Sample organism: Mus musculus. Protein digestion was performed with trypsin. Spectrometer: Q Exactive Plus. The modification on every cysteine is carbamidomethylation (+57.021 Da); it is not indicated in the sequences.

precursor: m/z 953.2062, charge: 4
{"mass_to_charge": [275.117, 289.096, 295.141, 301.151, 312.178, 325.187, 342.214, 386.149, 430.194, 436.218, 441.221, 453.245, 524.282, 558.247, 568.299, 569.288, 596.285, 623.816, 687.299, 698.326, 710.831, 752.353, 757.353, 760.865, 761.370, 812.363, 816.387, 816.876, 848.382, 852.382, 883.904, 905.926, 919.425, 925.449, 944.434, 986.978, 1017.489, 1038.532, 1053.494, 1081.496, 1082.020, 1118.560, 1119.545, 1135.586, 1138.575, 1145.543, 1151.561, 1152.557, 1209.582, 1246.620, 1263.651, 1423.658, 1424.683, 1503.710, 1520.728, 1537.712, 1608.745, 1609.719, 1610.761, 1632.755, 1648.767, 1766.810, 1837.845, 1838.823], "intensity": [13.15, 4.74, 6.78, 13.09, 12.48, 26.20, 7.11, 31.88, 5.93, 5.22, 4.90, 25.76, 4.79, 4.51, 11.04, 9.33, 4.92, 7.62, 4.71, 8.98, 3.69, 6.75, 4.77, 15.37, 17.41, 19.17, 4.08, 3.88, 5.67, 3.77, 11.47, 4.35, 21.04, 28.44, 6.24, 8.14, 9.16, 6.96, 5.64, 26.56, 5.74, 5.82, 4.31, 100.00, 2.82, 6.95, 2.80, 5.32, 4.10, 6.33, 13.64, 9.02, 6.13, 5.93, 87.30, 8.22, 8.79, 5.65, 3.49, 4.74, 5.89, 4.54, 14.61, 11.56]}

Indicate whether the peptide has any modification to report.
The answer is no.

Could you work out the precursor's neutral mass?
3808.796 Da, found by subtracting 1.00728 from the m/z and multiplying the difference by 4.

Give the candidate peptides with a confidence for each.
TQAEQEKEHPIESGMAAPVQQPCQPILNEQEHR (99%)

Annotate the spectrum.
y9 (1135.586), y12 (1520.728), internal QPC (386.149), y7 (925.449), b9 (1081.496), internal PVQ (325.187), internal PVQQ (453.245), b17(2+) (919.425), y6 (812.363), y12(2+) iso1 (761.370), y12(2+) (760.865), b17 (1837.845), y10 (1263.651), b3 (301.151), y2 (312.178), b16(2+) (883.904), y9(2+) (568.299), y4 (569.288), b19(2+) (1017.489), y11 (1423.658), y5 (698.326), y16(2+) (986.978), y10-17(2+) (623.816), y8 (1038.532), b21(2+) (1145.543), y12-17(2+) (752.353), y10-17 (1246.620), b8 (944.434), y25-18(2+) (1424.683), y12-17 (1503.710), b4 (430.194), y13 (1648.767), y9-17 (1118.560), b15(2+) (848.382), a9 (1053.494), internal PCQPI (596.285), y3 (441.221), internal CQ (289.096), b6 (687.299), b16 (1766.810), b5 (558.247), y13-17(2+) (816.387), b12(2+) (710.831)